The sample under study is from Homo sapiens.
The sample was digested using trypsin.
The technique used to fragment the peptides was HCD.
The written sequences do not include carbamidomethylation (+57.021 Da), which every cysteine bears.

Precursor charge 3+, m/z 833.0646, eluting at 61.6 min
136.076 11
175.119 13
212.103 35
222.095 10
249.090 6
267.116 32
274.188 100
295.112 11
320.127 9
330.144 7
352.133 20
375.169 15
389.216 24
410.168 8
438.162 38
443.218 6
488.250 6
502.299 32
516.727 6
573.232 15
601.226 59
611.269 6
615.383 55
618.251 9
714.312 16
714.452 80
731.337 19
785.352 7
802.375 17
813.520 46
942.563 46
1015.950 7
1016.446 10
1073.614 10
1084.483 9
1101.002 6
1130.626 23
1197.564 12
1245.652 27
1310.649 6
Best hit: QDPNYLATMAM(+15.99)DGMEVVILDVR - more likely than not, 80%; or QDPNYLATM(+15.99)AMDGMEVVILDVR - less likely, 20%
The peaks do not settle the modification site.
Protein: DDB1- and CUL4-associated factor 7 (DCAF7, P61962) | Protein's organism: Homo sapiens | Observed mass: 2496.172 Da
Labelled peaks (top candidate): {"175.12": "y1", "274.19": "y2", "389.22": "y3", "502.30": "y4", "615.38": "y5", "714.45": "y6", "813.52": "y7", "942.56": "y8", "1130.63": "y10", "1245.65": "y11", "618.25": "b5", "731.34": "b6", "802.38": "b7", "438.16": "b4-NH3", "601.23": "b5-NH3", "714.31": "b6-NH3", "785.35": "b7-NH3", "1016.45": "b9-H2O", "212.10": "internal PN", "375.17": "internal PNY", "488.25": "internal PNYL", "136.08": "imm(Y)"}